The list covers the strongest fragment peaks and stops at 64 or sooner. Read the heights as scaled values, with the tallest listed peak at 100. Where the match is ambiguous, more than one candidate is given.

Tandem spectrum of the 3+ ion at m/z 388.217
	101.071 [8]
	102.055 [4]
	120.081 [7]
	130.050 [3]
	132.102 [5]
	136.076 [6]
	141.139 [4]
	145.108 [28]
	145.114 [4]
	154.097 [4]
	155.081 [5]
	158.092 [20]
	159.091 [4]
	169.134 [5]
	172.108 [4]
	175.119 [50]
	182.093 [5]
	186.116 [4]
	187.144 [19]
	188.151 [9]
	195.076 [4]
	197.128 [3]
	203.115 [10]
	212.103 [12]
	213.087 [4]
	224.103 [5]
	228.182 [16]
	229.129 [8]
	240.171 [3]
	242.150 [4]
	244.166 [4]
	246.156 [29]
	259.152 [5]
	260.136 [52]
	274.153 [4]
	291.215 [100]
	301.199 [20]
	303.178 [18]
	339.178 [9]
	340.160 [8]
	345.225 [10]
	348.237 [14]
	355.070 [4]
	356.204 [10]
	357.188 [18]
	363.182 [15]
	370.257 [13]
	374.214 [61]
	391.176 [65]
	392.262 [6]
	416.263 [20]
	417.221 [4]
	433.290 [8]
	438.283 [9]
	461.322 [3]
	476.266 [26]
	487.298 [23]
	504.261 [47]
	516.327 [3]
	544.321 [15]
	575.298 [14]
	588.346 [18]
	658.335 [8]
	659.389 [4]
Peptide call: [iTRAQ4plex]-DMLATIQAR 99%
Molecular formula: C46[13C]3H87N14[15N]O15S
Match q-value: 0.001
Protein's organism: Mus musculus
Measured neutral mass: 1161.629 Da
Fragment ions: 391.176 is b2, 374.214 is y3, 260.136 is b1, 175.119 is y1, 504.261 is b3, 246.156 is y2, 145.108 is tag ion, 476.266 is a3, 487.298 is y4, 158.092 is y1-NH3, 357.188 is y3-NH3, 588.346 is y5, 363.182 is a2, 575.298 is b4, 356.204 is y3-H2O, 658.335 is b5-H2O, 229.129 is y2-NH3, 101.071 is immonium Q, 242.150 is int(IQ), 659.389 is y6

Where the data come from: The sample was sourced from Mus musculus. Recorded for this sample: material: sperm; itraq mix: Cmtm4 knockout and wild type. Enzyme used for proteolysis: trypsin. Spectra from Q Exactive.